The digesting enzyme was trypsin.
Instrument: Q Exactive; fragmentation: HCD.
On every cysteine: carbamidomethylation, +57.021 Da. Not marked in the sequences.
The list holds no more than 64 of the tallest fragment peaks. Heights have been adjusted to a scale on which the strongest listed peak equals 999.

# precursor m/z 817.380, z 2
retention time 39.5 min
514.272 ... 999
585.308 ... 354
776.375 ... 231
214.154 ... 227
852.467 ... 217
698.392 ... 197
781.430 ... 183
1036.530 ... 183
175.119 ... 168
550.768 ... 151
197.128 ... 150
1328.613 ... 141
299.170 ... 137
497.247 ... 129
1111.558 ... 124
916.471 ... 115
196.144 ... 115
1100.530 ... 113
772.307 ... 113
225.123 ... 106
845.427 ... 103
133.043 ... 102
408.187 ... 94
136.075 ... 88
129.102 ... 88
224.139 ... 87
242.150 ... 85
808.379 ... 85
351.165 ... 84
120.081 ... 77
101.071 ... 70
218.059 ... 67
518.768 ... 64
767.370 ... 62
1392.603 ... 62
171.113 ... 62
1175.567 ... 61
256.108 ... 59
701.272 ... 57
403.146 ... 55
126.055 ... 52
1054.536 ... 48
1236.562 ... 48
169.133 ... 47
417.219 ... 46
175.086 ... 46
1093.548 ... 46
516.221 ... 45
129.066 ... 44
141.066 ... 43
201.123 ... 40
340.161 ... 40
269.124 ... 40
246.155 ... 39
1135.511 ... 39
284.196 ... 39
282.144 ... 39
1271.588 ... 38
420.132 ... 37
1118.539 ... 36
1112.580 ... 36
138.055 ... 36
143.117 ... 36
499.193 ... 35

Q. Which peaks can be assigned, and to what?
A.
175.119,y1 +R
246.155,y2 +A
417.219,y4 +GN
514.272,y5 +P
585.308,y6 +A
698.392,y7 +L
845.427,y8 +M[+15.9949]
916.471,y9 +A
1118.539,y10 +W[+15.9949]
1175.567,y11 +G
1392.603,y13 +GC
242.150,b2 +QL
299.170,b3 +G
516.221,b5 +CG
497.247,y5-NH3
781.430,y8-CH4SO
852.467,y9-CH4SO
1054.536,y10-CH4SO
1111.558,y11-CH4SO
1271.588,y12-CH4SO
1328.613,y13-CH4SO
224.139,b2-H2O
225.123,b2-NH3
282.144,b3-NH3
499.193,b5-NH3
701.272,b6-NH3
772.307,b7-NH3
101.071,a1
214.154,a2
808.379,p-H2O 2+
143.117,internal LG-CO
171.113,internal LG
218.059,internal GC
269.124,internal PGN
340.161,internal APGN
420.132,internal CGW[+15.9949]
133.043,C(cam) immonium

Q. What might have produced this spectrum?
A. QLGCGW[+15.9949]AM[+15.9949]LAPGNAR
P(correct): 90%
Close rivals: none

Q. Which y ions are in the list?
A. y1, y2, y4, y5, y6, y7, y8, y9, y10, y11 and y13.

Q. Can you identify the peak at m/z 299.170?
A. m/z 299.170 = b3; the first 3 residues (QLG), charge 1+.

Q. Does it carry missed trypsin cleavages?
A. No missed cleavages.